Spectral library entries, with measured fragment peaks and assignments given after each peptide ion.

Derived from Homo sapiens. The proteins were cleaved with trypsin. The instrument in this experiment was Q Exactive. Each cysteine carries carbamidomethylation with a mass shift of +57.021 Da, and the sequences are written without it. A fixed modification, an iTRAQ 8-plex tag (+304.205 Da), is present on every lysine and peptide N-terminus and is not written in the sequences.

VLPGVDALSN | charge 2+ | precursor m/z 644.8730
(133.061 | 19) [y1] / (140.031 | 9) / (141.093 | 7) / (143.100 | 6) / (145.100 | 5) / (145.111 | 3)
(147.110 | 6) / (155.082 | 4) / (159.104 | 6) / (160.088 | 5) / (162.095 | 4) / (166.102 | 9)
(171.074 | 3) / (200.139 | 4) / (201.124 | 4) / (201.183 | 7) / (203.066 | 15) [y2-NH3] / (203.183 | 8)
(219.193 | 8) / (220.093 | 12) [y2] / (221.195 | 6) / (228.135 | 3) / (253.079 | 24) / (254.150 | 3) [int PGV]
(255.086 | 100) / (257.093 | 44) / (258.092 | 4) / (259.093 | 25) / (266.113 | 4) / (284.125 | 3)
(300.148 | 2) / (305.208 | 9) / (351.204 | 3) / (354.154 | 4) / (368.171 | 4) / (369.176 | 21) [int PGVD]
(369.214 | 3) / (372.177 | 2) / (376.286 | 5) [a1] / (379.197 | 3) / (403.280 | 3) / (404.278 | 44) [b1]
(420.234 | 3) / (440.214 | 6) [int PGVDA] / (451.314 | 15) / (477.254 | 3) / (489.365 | 5) [a2] / (517.362 | 44) [b2]
(538.346 | 3) / (548.324 | 4) / (550.387 | 3) / (566.342 | 3) / (576.324 | 7) / (635.398 | 9)
(663.465 | 3) / (671.434 | 6) [b4] / (689.407 | 5) / (692.420 | 15) / (734.429 | 3) / (770.503 | 3) [b5]
(792.512 | 3) / (805.504 | 3) / (885.531 | 16) [b6] / (956.568 | 11) [b7]
How sure: 0.99